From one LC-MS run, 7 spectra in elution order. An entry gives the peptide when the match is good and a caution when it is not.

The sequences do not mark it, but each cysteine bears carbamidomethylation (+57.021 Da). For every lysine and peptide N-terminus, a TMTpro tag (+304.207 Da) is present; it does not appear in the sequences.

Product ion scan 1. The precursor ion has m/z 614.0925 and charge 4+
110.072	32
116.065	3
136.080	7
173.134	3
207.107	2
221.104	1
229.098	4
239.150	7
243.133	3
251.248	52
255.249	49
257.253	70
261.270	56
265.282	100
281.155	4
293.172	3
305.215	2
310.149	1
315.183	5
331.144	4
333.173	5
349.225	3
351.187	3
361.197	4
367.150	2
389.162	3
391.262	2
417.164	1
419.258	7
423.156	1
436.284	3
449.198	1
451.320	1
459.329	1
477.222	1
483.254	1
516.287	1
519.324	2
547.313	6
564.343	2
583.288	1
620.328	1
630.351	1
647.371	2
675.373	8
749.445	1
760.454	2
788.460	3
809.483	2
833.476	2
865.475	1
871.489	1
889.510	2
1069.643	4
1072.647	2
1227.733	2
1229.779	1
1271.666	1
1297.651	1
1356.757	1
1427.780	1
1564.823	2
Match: NQQITHANNTVSSFKR
Confidence: 0.90
Mods: only the fixed ones
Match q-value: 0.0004
Stretches of unproven order: N8-R16
Peak identities: imm H 110.07 | intact tag 305.22 | a1 391.26 | b1 419.26 | a2 519.32 | b2 547.31 | a3 647.37 | b3 675.37 | b4 788.46 | b5-H2O 871.49 | b5 889.51 | y9 1356.76 | y10 1427.78 | y11 1564.82

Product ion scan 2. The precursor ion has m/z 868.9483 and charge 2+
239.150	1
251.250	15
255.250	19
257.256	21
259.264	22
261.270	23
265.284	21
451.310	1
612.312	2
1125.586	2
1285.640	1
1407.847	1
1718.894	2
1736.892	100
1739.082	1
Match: FCPTCGSATK
Confidence: 0.60
Competing matches: anything else (0.40)
Peak identities: b2 612.31 | y8 1125.59 | y9 1285.64 | parent 1736.89

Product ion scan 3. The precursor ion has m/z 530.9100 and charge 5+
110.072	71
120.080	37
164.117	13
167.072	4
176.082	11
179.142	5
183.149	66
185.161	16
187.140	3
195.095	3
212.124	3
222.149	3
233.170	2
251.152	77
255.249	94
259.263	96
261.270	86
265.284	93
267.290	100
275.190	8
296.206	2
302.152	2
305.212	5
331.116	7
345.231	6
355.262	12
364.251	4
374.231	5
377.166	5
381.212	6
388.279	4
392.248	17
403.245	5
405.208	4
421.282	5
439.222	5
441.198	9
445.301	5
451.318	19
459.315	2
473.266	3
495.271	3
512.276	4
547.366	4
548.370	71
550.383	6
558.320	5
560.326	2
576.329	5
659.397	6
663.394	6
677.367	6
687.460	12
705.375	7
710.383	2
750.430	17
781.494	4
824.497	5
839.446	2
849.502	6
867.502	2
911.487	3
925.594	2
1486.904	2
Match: SPSELFAQHIVTIVHHVK
Confidence: 0.90
Mods: only the fixed ones
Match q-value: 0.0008
Source protein: Thyroid hormone receptor-associated protein 3 (Thrap3, A0A8C2LF43)
Stretches of unproven order: P2-S3, L5-Q8, H9-V14
Peak identities: imm H 110.07 | imm F 120.08 | intact tag 305.21 | a1 364.25 | b1 392.25 | y1 451.32 | y2 550.38 | b3-H2O 558.32 | b3 576.33 | y3 687.46 | b4 705.38 | y4 824.50 | y10 1486.90

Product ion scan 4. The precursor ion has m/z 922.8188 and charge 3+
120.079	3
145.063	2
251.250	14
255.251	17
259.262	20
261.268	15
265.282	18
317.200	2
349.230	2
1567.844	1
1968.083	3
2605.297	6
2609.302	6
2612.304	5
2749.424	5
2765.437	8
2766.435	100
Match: SFMESGGTVLSTNWSDVGKR
Confidence: 0.60
Competing matches: anything else (0.40)
Peak identities: imm F 120.08 | y16 1968.08 | parent 2766.44

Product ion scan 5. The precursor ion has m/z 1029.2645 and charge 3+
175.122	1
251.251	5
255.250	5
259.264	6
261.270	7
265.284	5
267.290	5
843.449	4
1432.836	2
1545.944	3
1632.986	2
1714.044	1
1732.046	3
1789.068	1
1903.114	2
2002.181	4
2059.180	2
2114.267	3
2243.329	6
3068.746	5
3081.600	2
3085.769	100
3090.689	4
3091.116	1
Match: LKPEALGDISVGNVLQPGAGAIMAR
Confidence: 0.90
Mods: only the fixed ones
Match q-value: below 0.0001
Stretches of unproven order: L1-I9, L15-Q16, P17-R25
Peak identities: y9 843.45 | b9 1545.94 | b10 1632.99 | b11-H2O 1714.04 | b11 1732.05 | b12 1789.07 | b13 1903.11 | b14 2002.18 | b16 2243.33 | parent 3085.77

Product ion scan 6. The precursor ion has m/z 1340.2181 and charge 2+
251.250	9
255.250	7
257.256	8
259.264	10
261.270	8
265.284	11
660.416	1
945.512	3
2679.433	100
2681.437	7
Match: ELLGSLTQCLTVDPLSTSVWR
Confidence: 0.60
Competing matches: anything else (0.40)
Peak identities: b3 660.42 | y8 945.51 | parent 2679.43

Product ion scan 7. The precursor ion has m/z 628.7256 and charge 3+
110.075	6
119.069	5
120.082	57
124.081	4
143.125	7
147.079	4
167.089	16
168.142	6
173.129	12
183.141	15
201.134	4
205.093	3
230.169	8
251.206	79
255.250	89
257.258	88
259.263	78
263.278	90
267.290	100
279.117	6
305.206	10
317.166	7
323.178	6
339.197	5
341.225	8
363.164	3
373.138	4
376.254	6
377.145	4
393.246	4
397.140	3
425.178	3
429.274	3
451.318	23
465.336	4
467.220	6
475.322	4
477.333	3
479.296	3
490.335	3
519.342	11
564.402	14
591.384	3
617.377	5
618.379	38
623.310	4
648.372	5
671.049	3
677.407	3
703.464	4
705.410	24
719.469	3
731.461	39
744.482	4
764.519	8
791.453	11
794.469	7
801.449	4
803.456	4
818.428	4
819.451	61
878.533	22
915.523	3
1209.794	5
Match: ALELFLESLLK
Confidence: 0.99
Mods: only the fixed ones
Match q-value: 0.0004
Stretches of unproven order: L2-E3, L6-E7, S8-L9
Peak identities: imm F 120.08 | b1 376.25 | y1 451.32 | y2 564.40 | b3 618.38 | a4 703.46 | b4 731.46 | y4 764.52 | b5 878.53

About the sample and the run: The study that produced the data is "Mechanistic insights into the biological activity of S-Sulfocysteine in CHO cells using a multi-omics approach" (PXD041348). The sample under study is from Cricetulus griseus. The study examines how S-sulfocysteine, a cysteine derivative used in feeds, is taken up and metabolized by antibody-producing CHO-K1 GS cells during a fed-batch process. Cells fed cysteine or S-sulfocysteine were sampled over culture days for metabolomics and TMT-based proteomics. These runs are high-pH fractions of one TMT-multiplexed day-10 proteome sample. The proteins underwent trypsin digestion. Instrument | timsTOF Pro.